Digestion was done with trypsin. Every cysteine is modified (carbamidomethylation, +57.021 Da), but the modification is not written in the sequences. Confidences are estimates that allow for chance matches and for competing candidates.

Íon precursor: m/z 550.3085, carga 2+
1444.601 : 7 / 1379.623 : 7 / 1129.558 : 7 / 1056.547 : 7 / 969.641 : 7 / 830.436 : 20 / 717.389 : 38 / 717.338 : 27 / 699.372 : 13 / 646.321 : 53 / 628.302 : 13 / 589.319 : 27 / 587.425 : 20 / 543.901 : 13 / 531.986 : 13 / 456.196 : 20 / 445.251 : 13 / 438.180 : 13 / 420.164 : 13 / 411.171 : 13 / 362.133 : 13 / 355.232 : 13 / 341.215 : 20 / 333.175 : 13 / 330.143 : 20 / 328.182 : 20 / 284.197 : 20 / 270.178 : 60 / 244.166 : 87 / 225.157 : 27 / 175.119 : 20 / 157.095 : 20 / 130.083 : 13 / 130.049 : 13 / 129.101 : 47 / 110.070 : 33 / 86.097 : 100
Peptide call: VGLIAGSGGGSPK, probability 0.99
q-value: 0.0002
Ions assigned: L/I immonium = 86.097, a(2) = 129.101, y(1)-NH3 = 130.083, b(2) = 157.095, y(2) = 244.166, b(3) = 270.178, int GLI = 284.197, int GLIA = 355.232, y(5) = 445.251, y(8)-H2O = 628.302, y(8) = 646.321, y(9) = 717.338, y(10) = 830.436